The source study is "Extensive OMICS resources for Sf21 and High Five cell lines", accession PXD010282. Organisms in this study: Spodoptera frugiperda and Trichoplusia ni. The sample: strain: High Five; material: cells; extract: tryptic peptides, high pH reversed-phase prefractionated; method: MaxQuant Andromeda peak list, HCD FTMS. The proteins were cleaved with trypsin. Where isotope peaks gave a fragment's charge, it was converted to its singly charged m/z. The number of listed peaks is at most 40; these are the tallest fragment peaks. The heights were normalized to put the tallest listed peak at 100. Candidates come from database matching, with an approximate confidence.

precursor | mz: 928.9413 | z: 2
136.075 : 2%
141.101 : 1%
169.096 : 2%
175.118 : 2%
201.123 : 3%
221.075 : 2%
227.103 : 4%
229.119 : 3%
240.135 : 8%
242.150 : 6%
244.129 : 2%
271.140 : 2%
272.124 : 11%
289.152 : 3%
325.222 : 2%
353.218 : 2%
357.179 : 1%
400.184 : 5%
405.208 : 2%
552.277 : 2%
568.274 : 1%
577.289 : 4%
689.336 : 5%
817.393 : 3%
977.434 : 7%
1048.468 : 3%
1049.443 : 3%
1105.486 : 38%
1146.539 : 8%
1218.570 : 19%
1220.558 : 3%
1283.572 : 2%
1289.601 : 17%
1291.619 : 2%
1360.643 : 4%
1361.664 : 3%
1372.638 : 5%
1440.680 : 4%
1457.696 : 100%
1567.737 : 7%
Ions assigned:
ion	m/z
y13	1457.70
y9	1105.49
y10	1218.57
y11	1289.60
b2	272.12
internal-PAA	240.14
y7	977.43
y14-H2O	1567.74
internal-LQ	242.15
b3	400.18
y5	689.34
y13-NH3	1440.68
y12	1360.64
y8	1048.47
y6	817.39
internal-PAAL	353.22
internal-PA	169.10
y3	405.21
y1	175.12
a2	244.13
y4	552.28
b5	568.27
internal-PA-CO	141.10
Leading candidate: [Carbamyl]-DLQPAALGAC[Carbamidomethyl]QHFTER (good)
Mods: carbamylation on the N-terminus and carbamidomethylation on C10
Chemical formula: C78H121N25O26S
Theoretical neutral mass: 1855.8635 Da
Intensity explained: 83%
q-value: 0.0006
Organism: Trichoplusia ni
Residues the ladder does not order: D1-L2, T14-E15